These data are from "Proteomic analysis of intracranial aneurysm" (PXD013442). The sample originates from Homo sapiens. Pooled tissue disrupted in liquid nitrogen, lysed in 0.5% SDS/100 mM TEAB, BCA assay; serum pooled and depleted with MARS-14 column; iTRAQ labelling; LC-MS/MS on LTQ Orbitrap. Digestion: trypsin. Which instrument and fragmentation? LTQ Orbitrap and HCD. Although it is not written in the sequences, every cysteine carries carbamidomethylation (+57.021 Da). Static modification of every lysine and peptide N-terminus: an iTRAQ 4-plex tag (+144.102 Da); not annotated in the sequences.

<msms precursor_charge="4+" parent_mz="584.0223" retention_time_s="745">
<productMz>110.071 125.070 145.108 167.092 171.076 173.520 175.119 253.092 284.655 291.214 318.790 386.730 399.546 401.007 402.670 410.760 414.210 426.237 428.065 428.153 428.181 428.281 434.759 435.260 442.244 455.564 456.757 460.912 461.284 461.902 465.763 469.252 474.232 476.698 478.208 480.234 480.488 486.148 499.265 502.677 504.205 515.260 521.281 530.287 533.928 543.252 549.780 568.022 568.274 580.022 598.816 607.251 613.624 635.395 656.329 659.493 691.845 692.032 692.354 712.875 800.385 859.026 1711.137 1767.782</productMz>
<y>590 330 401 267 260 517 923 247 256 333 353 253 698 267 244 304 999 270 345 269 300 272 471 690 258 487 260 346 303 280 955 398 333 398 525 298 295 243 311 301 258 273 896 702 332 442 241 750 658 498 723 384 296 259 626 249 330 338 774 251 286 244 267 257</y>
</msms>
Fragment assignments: y1 +R = 175.119; y4 +STK = 635.395; y5++ +H = 386.730; y7++ +GT = 465.763; y8++ +E = 530.287; y9++ +H = 598.816; y9+++ = 399.546; y10++ +D = 656.329; y11++ +A = 691.845; b3 +M[Oxidation]AD = 478.208; b4 +E = 607.251; y7-H2O++ = 456.757; y8-H2O++ = 521.281; b3-CH4SO = 414.210; b4-CH4SO = 543.252; precursor-CH4SO++++ = 568.022; int STK = 461.284; H immonium = 110.071; whole tag = 145.108; precursor-CH4SO++++ 13C = 568.274
Proposed peptide: M[Oxidation]ADEAGSEADHEGTHSTKR (99%)
Modifications: oxidation on M1; Precursor mass error: +0.3 ppm; Cleavages seen: 10 of 18; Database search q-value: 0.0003; Source protein: Fibrinogen alpha chain (FGA, P02671); Protein positions: 603-621; Precursor neutral mass: 2332.060 Da